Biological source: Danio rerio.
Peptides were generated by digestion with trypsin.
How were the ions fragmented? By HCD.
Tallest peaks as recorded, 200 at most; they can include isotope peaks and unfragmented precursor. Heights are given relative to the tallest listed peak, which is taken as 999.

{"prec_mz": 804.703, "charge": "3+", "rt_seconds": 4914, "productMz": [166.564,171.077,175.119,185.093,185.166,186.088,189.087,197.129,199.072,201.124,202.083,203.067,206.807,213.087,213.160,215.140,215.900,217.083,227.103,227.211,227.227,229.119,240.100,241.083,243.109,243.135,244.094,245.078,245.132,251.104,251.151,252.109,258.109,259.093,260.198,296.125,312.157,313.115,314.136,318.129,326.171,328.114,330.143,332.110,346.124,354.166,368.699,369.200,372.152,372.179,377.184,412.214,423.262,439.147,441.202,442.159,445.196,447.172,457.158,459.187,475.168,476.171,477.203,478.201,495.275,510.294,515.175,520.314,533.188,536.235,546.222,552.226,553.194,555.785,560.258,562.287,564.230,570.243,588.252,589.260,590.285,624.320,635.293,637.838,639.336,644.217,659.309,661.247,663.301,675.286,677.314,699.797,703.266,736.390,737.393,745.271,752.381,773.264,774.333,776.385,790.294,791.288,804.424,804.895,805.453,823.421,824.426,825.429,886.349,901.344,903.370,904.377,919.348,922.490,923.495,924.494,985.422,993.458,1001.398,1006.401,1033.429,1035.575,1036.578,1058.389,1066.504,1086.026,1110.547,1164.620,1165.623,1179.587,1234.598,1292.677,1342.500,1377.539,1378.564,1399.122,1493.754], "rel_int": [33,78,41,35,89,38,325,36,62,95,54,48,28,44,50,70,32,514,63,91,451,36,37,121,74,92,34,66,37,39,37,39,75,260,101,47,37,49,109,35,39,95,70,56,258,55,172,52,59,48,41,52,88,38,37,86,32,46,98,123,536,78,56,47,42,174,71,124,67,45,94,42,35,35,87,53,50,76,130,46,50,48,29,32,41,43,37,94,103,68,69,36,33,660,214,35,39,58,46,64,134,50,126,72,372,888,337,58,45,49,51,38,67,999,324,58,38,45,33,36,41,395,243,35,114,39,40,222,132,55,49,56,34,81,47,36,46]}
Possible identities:
1) SEEEISDESNQEIVSPESYIK - 99%
PTMs: none
Theoretical neutral mass: 2411.0864 Da
Intensity explained: 70%
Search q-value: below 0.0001
Protein's organism: Danio rerio
Observed mass: 2411.087 Da
Order taken from the database: S1-E2, D7-E8, S9-N10, I20-K21
Fragment matches: 185.093 is int SP | 185.166 is int IV-CO | 189.087 is a2 | 199.072 is b2-H2O | 201.124 is int IS | 202.083 is int SN | 203.067 is int SD | 213.160 is int IV | 215.140 is int EI-CO | 217.083 is b2 | 227.103 is int PE | 240.100 is int QE-H2O | 241.083 is int EE-H2O | 243.109 is int NQ | 243.135 is int EI | 245.078 is int DE | 251.104 is int SY | 258.109 is int QE | 259.093 is int EE | 260.198 is y2 | 296.125 is int SPE-H2O | 314.136 is int SPE | 318.129 is a3 | 328.114 is b3-H2O | 330.143 is int SNQ | 332.110 is int SDE | 346.124 is b3 | 354.166 is int EEI-H2O | 368.699 is y6^2 | 369.200 is y6^2 iso1 | 372.152 is int NQE | 372.179 is int EEI | 412.214 is y7^2 | 423.262 is y3 | 445.196 is int EISD | 447.172 is a4 | 457.158 is b4-H2O | 459.187 is int ESNQ | 475.168 is b4 | 476.171 is b4 iso1 | 477.203 is int PESY | 510.294 is y4 | 560.258 is a5 | 570.243 is b5-H2O | 588.252 is b5 | 589.260 is b5 iso1 | 590.285 is int PESYI | 637.838 is y11-H2O^2 | 639.336 is y5 | 675.286 is b6 | 736.390 is y6 | 737.393 is y6 iso1 | 823.421 is y7 | 824.426 is y7 iso1 | 825.429 is y7 iso2 | 901.344 is b8-H2O | 919.348 is b8 | 922.490 is y8 | 923.495 is y8 iso1 | 924.494 is y8 iso2 | 1035.575 is y9 | 1036.578 is y9 iso1 | 1164.620 is y10 | 1165.623 is y10 iso1 | 1292.677 is y11 | 1377.539 is b12 | 1493.754 is y13
Probably mixed in: HIIMEQGQEILQGDEGDPYLK, charge 3, m/z 805.06; its peaks: 251.151 is b2 | 495.275 is b4 | 520.314 is y4 | 624.320 is b5 | 752.381 is b6 | 993.458 is y9 | 1066.504 is b9 | 1179.587 is b10 | 1234.598 is y11